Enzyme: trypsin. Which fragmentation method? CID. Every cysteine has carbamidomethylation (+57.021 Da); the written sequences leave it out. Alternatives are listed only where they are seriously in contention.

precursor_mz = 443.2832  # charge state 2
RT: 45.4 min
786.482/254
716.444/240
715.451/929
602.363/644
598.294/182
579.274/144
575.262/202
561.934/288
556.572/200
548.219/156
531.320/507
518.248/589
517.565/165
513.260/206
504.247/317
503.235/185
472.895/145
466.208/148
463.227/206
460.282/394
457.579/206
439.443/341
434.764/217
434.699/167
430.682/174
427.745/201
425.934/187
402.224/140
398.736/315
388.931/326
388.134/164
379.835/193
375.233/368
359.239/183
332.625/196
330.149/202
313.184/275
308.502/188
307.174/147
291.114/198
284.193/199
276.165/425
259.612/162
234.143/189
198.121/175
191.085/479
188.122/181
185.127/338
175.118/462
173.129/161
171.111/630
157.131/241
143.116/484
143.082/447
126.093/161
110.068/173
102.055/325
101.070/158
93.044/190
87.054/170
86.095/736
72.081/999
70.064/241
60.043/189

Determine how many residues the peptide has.
9 amino acid residues.

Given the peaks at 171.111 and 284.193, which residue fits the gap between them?
The difference is 113.082, which corresponds to leucine or isoleucine (L/I), residue mass 113.084.

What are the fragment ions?
y1 175.12, y3 359.24, y4 460.28, y5 531.32, y6 602.36, y7 715.45, y8 786.48, b2 171.11, b3 284.19, a2 143.12, p-NH3++ 434.76, V immonium 72.08, L/I immonium 86.10

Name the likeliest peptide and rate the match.
VALAATLAR
Confidence: 99%